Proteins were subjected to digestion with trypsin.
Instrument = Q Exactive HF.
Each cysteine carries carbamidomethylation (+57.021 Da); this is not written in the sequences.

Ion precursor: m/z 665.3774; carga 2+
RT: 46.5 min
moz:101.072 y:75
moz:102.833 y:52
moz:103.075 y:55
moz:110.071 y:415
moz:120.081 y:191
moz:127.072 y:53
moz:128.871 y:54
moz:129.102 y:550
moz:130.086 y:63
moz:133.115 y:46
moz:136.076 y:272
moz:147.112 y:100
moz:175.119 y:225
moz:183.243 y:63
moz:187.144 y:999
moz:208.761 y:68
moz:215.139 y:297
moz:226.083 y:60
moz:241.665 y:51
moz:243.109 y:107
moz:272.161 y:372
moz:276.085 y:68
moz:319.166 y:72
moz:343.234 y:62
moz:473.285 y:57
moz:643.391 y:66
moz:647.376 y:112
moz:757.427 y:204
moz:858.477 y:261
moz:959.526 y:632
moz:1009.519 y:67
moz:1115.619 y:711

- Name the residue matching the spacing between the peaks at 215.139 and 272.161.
  The distance between the peaks is 57.022, which fits the residue mass of glycine (G), 57.021.

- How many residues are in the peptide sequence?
  Residue count: 13.

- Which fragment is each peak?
  - y1, 175.119
- a2, 187.144
- b2, 215.139
- b3, 272.161
- y4, 473.285
- y6, 643.391
- y7, 757.427
- y8, 858.477
- y9, 959.526
- y11, 1115.619

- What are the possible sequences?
    TIGVTTNGINLAR	99%

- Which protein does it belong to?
  Molybdenum cofactor biosynthesis protein 1 (MOCS1, Q9NZB8), residues 150 to 162.

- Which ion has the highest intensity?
  The peak at m/z 187.144 is assigned to a2, which represents the first 2 residues (TI), charge 1+, minus CO.

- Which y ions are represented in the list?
  y1, y4, y6, y7, y8, y9 and y11.

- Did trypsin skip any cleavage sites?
  It has none.